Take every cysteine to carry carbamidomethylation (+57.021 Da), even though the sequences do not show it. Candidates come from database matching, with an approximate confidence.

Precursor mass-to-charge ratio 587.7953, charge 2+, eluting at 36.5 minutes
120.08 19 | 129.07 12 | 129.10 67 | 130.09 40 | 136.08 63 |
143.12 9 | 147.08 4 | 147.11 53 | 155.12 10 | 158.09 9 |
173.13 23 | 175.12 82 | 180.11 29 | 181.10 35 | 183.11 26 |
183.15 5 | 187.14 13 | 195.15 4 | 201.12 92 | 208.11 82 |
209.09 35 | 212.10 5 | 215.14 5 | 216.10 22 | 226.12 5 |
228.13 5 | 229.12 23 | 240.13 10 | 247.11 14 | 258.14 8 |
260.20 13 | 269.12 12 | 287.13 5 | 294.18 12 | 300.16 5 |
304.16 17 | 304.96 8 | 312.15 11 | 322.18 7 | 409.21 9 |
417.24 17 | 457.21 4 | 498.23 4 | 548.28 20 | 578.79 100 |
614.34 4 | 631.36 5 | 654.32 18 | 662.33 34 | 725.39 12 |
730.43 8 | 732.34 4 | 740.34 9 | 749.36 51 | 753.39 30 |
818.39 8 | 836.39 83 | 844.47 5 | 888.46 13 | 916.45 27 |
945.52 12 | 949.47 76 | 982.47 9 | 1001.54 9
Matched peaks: 175.12 is y1 | 304.16 is y2 | 417.24 is y3 | 548.28 is y4 | 662.33 is y5 | 749.36 is y6 | 836.39 is y7 | 949.47 is y8 | 226.12 is b2 | 158.09 is y1-NH3 | 287.13 is y2-NH3 | 732.34 is y6-NH3 | 208.11 is b2-H2O | 209.09 is b2-NH3 | 322.18 is b3-NH3 | 409.21 is b4-NH3 | 740.34 is b7-H2O | 982.47 is b9-H2O | 578.79 is precursor-H2O(2+) | 173.13 is internal LS-CO | 183.11 is internal LS-H2O | 201.12 is internal LS
Proposed peptide: QPLSSNMIER (99%)
Formula: C48H83N15O17S; Mass error: -4.4 ppm; Share of listed intensity explained: 54%; Protein: DNA polymerase epsilon subunit 2 (Pole2, O54956); Taxon: Mus musculus; Neutral mass: 1173.576 Da

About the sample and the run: The sample was sourced from Mus musculus. Conditions of this sample: material: male germ cells; fraction: fraction 2. The peptides come from proteins digested with trypsin. Acquisition: HCD on Q Exactive HF.